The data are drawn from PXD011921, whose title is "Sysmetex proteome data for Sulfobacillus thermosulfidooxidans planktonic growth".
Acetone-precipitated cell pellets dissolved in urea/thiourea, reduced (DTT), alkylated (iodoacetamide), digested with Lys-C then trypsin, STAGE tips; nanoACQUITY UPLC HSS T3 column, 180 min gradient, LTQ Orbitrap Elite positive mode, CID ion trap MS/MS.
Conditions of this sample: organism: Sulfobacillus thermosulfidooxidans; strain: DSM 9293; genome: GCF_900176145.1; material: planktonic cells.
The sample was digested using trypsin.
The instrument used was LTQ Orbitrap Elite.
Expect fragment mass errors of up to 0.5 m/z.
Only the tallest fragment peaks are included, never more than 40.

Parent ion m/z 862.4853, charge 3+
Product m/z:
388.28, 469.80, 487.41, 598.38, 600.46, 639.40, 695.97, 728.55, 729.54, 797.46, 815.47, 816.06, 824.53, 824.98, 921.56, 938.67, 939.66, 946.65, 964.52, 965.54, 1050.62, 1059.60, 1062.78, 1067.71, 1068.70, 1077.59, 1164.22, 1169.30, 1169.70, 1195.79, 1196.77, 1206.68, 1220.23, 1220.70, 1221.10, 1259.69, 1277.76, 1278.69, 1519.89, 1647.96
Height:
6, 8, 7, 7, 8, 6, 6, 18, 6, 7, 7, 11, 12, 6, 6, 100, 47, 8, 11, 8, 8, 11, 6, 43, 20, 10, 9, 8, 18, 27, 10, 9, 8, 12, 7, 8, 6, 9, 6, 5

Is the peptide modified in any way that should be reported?
The answer is no.

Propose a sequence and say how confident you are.
TFTITSAEILEALQEPLGAIVGAIK 0.99

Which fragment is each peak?
- y4, 388.28
- y10²⁺, 469.80
- y5, 487.41
- y12²⁺, 598.38
- y6, 600.46
- b12²⁺, 639.40
- b13²⁺, 695.97
- y8, 728.55
- y8 13C, 729.54
- b15-H2O²⁺, 815.47
- b15²⁺ or y9-NH3, 824.53
- y10, 938.67
- y10 13C, 939.66
- b9-H2O, 946.65
- b9, 964.52
- b9 13C, 965.54
- b10-H2O, 1059.60
- y11, 1067.71
- y11 13C, 1068.70
- b10, 1077.59
- y23²⁺, 1169.30
- y12, 1195.79
- y12 13C, 1196.77
- b11, 1206.68
- b24²⁺, 1220.23
- b12-H2O, 1259.69
- b12, 1277.76
- b15, 1647.96

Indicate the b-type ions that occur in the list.
b9, b10, b11, b12, b13, b15 and b24.

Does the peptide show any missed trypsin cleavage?
Missed sites: 0.